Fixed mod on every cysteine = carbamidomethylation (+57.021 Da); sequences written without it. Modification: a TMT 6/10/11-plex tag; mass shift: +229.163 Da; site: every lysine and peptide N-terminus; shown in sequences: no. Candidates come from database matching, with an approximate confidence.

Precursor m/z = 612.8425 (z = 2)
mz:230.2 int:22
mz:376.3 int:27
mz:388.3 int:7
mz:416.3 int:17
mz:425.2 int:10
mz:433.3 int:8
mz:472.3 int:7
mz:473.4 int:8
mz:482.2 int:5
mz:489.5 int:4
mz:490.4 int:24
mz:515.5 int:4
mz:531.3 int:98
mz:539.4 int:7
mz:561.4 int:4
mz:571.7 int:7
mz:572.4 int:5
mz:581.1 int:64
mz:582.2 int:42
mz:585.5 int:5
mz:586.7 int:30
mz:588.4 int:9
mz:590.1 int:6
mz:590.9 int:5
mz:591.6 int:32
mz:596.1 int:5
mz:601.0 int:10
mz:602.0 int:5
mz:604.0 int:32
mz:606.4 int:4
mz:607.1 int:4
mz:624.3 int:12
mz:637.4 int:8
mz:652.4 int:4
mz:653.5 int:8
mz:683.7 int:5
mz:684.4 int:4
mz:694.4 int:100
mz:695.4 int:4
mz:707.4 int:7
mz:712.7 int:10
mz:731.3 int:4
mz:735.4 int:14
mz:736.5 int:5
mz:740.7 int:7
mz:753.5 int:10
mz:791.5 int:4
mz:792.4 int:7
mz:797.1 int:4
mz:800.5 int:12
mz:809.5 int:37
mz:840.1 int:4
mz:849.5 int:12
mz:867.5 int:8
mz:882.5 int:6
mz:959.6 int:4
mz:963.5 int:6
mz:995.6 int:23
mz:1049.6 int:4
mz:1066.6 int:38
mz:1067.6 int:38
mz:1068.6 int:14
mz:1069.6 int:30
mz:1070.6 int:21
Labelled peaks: {"y1 +K": 376.3, "y2 +G": 433.3, "y3 +G": 490.4, "y4 +F": 637.4, "y5 +G": 694.4, "y6 +N(+0.98)": 809.5, "b1 +W": 416.3, "b2 +N(+0.98)": 531.3, "b3 +G": 588.4, "b4 +F": 735.4, "b6 +GG": 849.5, "y3-H2O": 472.3, "y3-NH3": 473.4, "y6-H2O": 791.5, "a1": 388.3, "a4": 707.4, "precursor-H2O^2": 604.0, "y5 13C": 695.4, "b4 13C": 736.5}
Interpretation: WN(+0.98)GFGGK (99%)
Mods: deamidation on N2 | Chemical formula: C52[13C]8H87N11[15N]2O14 | Calculated monoisotopic mass: 1223.6705 Da | Share of listed intensity explained: 43% | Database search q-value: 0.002

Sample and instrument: The sample material stems from Homo sapiens. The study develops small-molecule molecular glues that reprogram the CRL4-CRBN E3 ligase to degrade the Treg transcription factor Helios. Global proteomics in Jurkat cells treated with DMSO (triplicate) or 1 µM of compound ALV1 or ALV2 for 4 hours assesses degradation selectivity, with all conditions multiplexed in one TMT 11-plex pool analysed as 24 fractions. Enzymatic digestion was performed using trypsin. MS instrument: Orbitrap Fusion Lumos | fragmentation: CID. Fragment masses are of low resolution, good to about 0.5 m/z.